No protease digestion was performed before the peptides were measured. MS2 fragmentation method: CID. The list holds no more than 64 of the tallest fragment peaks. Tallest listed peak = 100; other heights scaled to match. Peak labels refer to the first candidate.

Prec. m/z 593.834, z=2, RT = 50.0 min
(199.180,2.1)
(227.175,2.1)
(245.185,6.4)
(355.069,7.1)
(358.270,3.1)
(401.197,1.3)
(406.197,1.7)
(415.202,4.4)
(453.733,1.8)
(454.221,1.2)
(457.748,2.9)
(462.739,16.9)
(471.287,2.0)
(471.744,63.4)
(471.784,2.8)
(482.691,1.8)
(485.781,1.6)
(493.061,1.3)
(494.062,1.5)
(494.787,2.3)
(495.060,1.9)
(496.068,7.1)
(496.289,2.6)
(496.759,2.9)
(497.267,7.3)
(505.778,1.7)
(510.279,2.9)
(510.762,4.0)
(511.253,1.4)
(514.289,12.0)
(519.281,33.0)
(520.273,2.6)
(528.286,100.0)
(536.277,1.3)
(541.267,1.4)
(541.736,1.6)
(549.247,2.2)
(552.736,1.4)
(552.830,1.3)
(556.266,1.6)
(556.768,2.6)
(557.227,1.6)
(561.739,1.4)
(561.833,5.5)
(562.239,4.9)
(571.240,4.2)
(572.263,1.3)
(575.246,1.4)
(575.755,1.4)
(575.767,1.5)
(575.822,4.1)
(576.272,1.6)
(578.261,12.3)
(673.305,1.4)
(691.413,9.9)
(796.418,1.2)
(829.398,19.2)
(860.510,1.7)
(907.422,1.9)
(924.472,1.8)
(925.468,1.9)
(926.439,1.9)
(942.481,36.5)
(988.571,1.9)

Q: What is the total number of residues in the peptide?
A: It has 11 residues.

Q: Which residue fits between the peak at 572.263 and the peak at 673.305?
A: That is a gap of 101.042, so it matches threonine (T) (residue mass 101.048).

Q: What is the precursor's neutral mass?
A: Multiplying (m/z − 1.00728) by 2 gives a neutral mass of 1185.653 Da.

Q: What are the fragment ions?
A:
| m/z | ion |
|---|---|
| 245.19 | y(2) |
| 358.27 | y(3) |
| 401.20 | b(3) |
| 572.26 | b(5) |
| 673.31 | b(6) |
| 829.40 | b(8) |
| 415.20 | b(8)^2 |
| 942.48 | b(9) |
| 471.74 | b(9)^2 |
| 528.29 | b(10)^2 |
| 227.18 | y(2)-H2O |
| 406.20 | b(8)-H2O^2 |
| 924.47 | b(9)-H2O |
| 462.74 | b(9)-H2O^2 |
| 519.28 | b(10)-H2O^2 |
| 561.83 | prec-CH4SO^2 |
| 925.47 | b(9)-H2O isotope |

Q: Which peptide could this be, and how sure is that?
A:
- M[Oxidation]PRNGTGVLIL (confident)

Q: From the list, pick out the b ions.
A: b3, b5, b6, b8, b9 and b10.

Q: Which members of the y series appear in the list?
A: y2 and y3.

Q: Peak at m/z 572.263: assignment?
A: Peak m/z 572.263 -> b(5): the first 5 residues (MPRNG), charge 1+.

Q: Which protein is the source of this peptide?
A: ATP-dependent RNA helicase DDX18 (DDX18, Q9NVP1), residues 247 to 257.